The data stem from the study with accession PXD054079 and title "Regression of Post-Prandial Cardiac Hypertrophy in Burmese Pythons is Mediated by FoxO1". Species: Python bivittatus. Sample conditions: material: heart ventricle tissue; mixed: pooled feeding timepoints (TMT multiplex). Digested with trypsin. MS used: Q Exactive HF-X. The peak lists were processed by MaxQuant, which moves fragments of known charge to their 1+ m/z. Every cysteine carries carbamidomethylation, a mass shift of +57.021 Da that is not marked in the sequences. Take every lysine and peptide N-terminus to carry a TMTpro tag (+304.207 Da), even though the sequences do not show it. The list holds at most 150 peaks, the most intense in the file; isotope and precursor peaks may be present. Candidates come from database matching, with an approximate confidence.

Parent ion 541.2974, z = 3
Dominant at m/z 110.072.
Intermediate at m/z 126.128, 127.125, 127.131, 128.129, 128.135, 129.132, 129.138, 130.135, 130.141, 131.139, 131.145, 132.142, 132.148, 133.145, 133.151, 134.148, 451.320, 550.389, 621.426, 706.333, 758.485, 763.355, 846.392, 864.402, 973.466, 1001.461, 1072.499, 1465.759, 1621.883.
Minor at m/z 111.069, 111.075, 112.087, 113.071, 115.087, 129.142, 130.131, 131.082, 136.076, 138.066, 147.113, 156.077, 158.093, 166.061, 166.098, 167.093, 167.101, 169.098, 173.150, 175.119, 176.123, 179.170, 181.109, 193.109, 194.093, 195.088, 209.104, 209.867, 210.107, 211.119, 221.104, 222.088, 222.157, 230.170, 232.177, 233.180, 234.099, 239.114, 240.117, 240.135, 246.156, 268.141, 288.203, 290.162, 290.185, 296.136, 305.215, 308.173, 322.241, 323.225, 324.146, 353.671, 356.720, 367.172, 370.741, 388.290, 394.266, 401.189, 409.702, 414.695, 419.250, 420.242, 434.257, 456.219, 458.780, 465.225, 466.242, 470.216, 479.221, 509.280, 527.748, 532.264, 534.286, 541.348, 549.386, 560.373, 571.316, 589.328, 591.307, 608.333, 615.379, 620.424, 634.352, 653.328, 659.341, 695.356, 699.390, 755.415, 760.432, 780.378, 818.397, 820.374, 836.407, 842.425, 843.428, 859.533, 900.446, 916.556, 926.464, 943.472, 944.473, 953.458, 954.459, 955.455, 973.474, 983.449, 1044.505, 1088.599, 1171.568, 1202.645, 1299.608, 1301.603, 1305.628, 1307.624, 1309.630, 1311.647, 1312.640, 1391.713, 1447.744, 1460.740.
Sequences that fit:
1. DNGDGTHAVK 99%
PTMs: only the fixed ones
Formula: C56[13C]14H114N16[15N]4O23
Theoretical neutral mass: 1620.8717 Da
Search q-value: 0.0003
Source protein: Filamin-C (FLNC, A0A9F5IMK9)
Taxon: Python bivittatus
Residues the ladder does not order: none
Identified fragments:
- 110.072: imm. H
- 550.389: y2
- 129.132: reporter ion
- 134.148: reporter ion
- 133.145: reporter ion
- 621.426: y3
- 130.141: reporter ion
- 451.320: y1
- 128.135: reporter ion
- 127.131: reporter ion
- 127.125: reporter ion
- 130.135: reporter ion
- 129.138: reporter ion
- 864.402: b6
- 131.145: reporter ion
- 131.139: reporter ion
- 132.148: reporter ion
- 128.129: reporter ion
- 133.151: reporter ion
- 126.128: reporter ion
- 1001.461: b7
- 132.142: reporter ion
- 846.392: b6-H2O
- 706.333: b4
- 758.485: y4
- 1621.883: p
- 973.466: a7
- 1072.499: b8
- 763.355: b5
- 836.407: a6
- 209.104: int(HA)
- 983.449: b7-H2O
- 420.242: b1
- 111.075: imm. H isotope
- 305.215: cleaved tag
- 239.114: int(TH)
- 181.109: int(HA-CO)
- 1171.568: b9
- 458.780: y6++
- 591.307: b3
- 296.136: int(GTH)
- 367.172: int(GTHA)
- 1044.505: a8
- 211.119: int(TH-CO)
- 534.286: b2
- 1202.645: y9
- 308.173: int(HAV)
- 527.748: b8-H2O++
- 240.117: int(TH) isotope
- 130.131: reporter ion
- 916.556: y6
- 221.104: int(TH-H2O)
- 129.142: reporter ion
- 210.107: int(HA) isotope
- 859.533: y5
- 1088.599: y8